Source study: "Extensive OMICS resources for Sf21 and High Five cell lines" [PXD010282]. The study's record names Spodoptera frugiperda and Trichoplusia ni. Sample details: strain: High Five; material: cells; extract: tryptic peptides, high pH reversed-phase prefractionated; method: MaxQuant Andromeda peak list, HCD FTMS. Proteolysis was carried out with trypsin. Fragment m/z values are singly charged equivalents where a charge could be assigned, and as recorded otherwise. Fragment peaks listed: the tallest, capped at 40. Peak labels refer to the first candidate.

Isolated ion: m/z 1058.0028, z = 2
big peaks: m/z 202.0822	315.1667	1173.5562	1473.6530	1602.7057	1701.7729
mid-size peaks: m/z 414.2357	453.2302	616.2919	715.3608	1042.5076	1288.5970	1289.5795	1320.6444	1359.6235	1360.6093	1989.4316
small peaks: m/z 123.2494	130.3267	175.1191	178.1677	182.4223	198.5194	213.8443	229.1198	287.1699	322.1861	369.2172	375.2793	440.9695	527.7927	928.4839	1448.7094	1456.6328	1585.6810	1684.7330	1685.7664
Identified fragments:
ion	m/z
y(1)	175.12
b(2)	202.08
int VE	229.12
a(3)	287.17
b(3)	315.17
y(2)	322.19
b(4)	414.24
y(3)	453.23
y(4)	616.29
y(5)	715.36
y(8)	1042.51
y(9)	1173.56
y(11)	1359.62
y(12)-NH3	1456.63
y(12)	1473.65
y(13)-NH3	1585.68
y(13)	1602.71
y(14)-NH3	1684.73
y(14)	1701.77
Interpretation: SNLVVENADMNNVVYMFR, probability 99%
Modified residues: none
Chemical formula: C91H143N25O29S2
Theoretical neutral mass: 2113.9925 Da
Intensity explained: 82%
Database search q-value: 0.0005
Taxon: Trichoplusia ni
Precursor neutral mass: 2113.991 Da
Order not shown by the fragments: S1-N2, A8-D9, N11-V13